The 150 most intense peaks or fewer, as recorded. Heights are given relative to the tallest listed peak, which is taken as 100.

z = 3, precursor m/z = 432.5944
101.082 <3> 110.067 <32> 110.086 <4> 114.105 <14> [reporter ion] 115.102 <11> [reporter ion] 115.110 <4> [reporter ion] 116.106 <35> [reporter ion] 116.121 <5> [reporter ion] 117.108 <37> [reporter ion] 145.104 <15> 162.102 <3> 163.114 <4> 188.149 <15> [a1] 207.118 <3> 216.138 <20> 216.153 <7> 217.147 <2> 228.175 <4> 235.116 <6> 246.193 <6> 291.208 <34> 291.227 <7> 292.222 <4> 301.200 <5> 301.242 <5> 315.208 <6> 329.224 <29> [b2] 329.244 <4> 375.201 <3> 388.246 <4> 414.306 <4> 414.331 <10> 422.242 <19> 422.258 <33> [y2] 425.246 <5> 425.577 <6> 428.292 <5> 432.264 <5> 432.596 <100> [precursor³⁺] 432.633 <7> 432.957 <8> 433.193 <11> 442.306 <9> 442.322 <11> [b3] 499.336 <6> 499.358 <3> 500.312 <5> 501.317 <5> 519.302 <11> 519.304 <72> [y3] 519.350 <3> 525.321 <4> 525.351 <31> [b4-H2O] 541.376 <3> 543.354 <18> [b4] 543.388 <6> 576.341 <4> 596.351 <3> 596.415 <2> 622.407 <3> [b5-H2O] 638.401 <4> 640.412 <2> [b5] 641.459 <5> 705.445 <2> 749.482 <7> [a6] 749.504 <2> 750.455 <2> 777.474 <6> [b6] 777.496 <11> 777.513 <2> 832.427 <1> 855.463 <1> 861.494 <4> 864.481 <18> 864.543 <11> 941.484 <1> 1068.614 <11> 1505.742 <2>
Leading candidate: [iTRAQ4plex]-ALLTPHPMK[iTRAQ4plex]
Probability correct: 99%
Modified residues: an iTRAQ 4-plex tag on the N-terminus and an iTRAQ 4-plex tag on K9
Calculated mass: 1294.7675 Da
Precursor error: -4.7 ppm
Intensity explained: 52%
Bond coverage: 6 of 8
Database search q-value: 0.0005

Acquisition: The sample was prepared from Arabidopsis thaliana. Sample conditions: material: root; fraction: SCX fraction 48. The peptides result from digestion with trypsin. The experiment used TripleTOF 5600 as its mass spectrometer.